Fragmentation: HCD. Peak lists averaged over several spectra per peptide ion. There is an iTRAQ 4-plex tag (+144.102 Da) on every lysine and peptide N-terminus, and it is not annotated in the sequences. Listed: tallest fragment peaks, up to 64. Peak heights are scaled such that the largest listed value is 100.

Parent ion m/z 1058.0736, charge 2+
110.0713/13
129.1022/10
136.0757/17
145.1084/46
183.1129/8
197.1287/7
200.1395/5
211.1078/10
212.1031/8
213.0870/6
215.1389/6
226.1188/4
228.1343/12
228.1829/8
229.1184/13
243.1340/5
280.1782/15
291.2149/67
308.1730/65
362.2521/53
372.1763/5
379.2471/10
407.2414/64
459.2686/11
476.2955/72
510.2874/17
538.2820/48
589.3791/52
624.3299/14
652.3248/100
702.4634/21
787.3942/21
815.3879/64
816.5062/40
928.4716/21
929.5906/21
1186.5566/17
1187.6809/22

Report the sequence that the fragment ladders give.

Since the precursor at m/z 1058.0736 has charge 2+, its neutral mass is 2114.133 Da.

y-ion series, C-terminus onward, starting at 19.018 (water plus a proton):
y1 291.2149: +272.1971 = K(+144.10)
y2 362.2521: +71.0372 = A
y3 476.2955: +114.0434 = N
y4 589.3791: +113.0836 = L/I
y5 702.4634: +113.0843 = L/I
y6 816.5062: +114.0428 = N
y7 929.5906: +113.0844 = L/I
y9 1187.6809: +258.0903 = perhaps E + E
Step from the last y ion to MH+: 927.46 = a gap, not read here

Stepping through the b ions from the N-terminus, beginning from a proton (1.007):
b1 308.1730: +307.1657 = Y with the terminal +144.10
b2 407.2414: +99.0684 = V
b3 538.2820: +131.0406 = M
b4 652.3248: +114.0428 = N
b5 815.3879: +163.0631 = Y
b6 928.4716: +113.0837 = L/I
b8 1186.5566: +258.0850 = perhaps E + E

Reading, N- to C-terminus: YVMNYL{258.0850}LNLLNAK (unresolved stretches are given as masses). Mass does not tell L from I, so L stands for either.

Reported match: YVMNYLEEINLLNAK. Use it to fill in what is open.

The gap of 258.0850 is EE, calculated 258.085.
Peptide mass: 2114.133 Da (calculated).

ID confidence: very high, 99%
Ions assigned:
imm. Y: 136.08
cleaved tag: 145.11
internal IN-CO: 200.14
internal LE-CO: 215.14
internal IN: 228.13
internal LE: 243.13
a1: 280.18
y1: 291.21
b1: 308.17
y2: 362.25
internal LEE: 372.18
a2: 379.25
b2: 407.24
y3-NH3: 459.27
y3: 476.30
a3: 510.29
b3: 538.28
y4: 589.38
a4: 624.33
b4: 652.32
y5: 702.46
a5: 787.39
b5: 815.39
y6: 816.51
b6: 928.47
y7: 929.59
b8: 1186.56
y9: 1187.68